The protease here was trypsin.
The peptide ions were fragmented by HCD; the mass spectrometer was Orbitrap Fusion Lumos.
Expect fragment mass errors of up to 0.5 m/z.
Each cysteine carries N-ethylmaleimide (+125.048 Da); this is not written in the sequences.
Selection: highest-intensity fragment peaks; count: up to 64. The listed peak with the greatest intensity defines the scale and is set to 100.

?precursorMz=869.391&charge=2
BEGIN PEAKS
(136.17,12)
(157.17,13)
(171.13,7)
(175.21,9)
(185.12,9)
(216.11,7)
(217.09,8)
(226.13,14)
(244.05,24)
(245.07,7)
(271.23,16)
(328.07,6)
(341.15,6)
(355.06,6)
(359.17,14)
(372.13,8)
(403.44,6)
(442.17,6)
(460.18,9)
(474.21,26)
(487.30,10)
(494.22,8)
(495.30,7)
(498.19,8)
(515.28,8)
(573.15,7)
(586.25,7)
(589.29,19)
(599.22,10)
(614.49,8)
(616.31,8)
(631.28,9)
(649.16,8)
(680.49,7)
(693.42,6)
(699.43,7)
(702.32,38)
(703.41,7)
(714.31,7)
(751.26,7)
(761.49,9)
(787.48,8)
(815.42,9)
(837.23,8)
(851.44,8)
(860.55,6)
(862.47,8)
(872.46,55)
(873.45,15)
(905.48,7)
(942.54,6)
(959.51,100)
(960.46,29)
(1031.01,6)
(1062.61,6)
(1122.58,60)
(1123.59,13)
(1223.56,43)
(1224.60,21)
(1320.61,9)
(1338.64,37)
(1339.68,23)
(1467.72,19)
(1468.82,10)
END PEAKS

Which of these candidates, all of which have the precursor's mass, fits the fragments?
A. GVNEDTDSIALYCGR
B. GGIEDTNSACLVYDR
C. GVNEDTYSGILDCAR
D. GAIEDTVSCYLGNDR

GVNEDTYSGILDCAR, option C.

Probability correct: 99%
Matched peaks: 136.17 -> imm. Y | 157.17 -> b2 | 175.21 -> y1 | 271.23 -> b3 | 474.21 -> y3 | 487.30 -> a5 | 498.19 -> b5-NH3 | 515.28 -> b5 | 589.29 -> y4 | 599.22 -> b6-NH3 | 616.31 -> b6 | 702.32 -> y5 | 703.41 -> y5 isotope | 761.49 -> b7-H2O | 815.42 -> y6 | 860.55 -> precursor-H2O 2+ | 872.46 -> y7 | 873.45 -> y7 isotope | 905.48 -> b9-H2O | 942.54 -> y8-NH3 | 959.51 -> y8 | 960.46 -> y8 isotope | 1122.58 -> y9 | 1123.59 -> y9 isotope | 1223.56 -> y10 | 1224.60 -> y10 isotope | 1320.61 -> y11-H2O | 1338.64 -> y11 | 1339.68 -> y11 isotope | 1467.72 -> y12 | 1468.82 -> y12 isotope